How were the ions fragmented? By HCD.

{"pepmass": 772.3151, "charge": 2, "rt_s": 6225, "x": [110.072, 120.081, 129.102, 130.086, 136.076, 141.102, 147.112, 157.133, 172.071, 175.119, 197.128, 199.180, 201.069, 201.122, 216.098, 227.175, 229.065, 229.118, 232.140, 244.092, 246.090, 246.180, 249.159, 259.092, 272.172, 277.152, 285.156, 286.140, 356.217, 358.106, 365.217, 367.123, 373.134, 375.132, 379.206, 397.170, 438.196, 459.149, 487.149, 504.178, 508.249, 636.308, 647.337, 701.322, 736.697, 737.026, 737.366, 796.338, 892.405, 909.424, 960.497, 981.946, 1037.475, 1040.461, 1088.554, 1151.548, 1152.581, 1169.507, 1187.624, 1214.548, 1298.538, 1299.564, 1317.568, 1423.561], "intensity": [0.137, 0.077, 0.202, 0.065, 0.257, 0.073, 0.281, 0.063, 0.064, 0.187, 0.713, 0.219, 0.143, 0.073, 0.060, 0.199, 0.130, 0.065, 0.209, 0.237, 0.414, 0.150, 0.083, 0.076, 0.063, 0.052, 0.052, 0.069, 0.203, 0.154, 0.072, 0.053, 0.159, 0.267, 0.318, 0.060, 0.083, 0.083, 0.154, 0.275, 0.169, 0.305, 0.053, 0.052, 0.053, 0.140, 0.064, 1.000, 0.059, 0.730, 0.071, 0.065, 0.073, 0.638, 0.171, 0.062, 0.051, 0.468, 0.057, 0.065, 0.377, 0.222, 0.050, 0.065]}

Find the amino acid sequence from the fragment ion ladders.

Since the precursor at m/z 772.3151 has charge 2+, its neutral mass is 1542.616 Da.

y ladder, starting at 19.018 for water plus a proton, read from the C-terminus:
y1 175.119: +156.101 = R
y2 232.140: +57.021 = G
y3 379.206: +147.066 = F
y4 508.249: +129.043 = E
y5 636.308: +128.059 = Q
y6 796.338: +160.030 = C(+57.02)
y7 909.424: +113.086 = L/I
y8 1040.461: +131.037 = M
y9 1169.507: +129.046 = E
y10 1298.538: +129.031 = E
Spacing between the final y ion and MH+: 245.08 = perhaps M + N (order unknown)

b ions read from the N-terminal end; the starting point is a proton (1.007):
b2 246.090: +245.083 = perhaps M + N (order unknown)
b3 375.132: +129.042 = E
b4 504.178: +129.046 = E

That gives (245.083 Da)EEMLC[Carbamidomethyl]QEFGR; these steps do not settle the rest. L is written for L/I.

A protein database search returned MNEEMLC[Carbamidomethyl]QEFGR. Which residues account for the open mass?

245.083 = MN (calculated 245.083)
Its calculated mass is 1542.627 Da, and the precursor gives 1542.616.

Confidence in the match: 0.90
Peak annotations: 175.119 (y1) | 232.140 (y2) | 379.206 (y3) | 508.249 (y4) | 636.308 (y5) | 796.338 (y6) | 909.424 (y7) | 1040.461 (y8) | 1169.507 (y9) | 1298.538 (y10) | 246.090 (b2) | 375.132 (b3) | 504.178 (b4) | 229.065 (b2-NH3) | 358.106 (b3-NH3) | 487.149 (b4-NH3) | 216.098 (NE-CO internal) | 244.092 (NE internal) | 259.092 (EE internal) | 373.134 (NEE internal) | 120.081 (F immonium)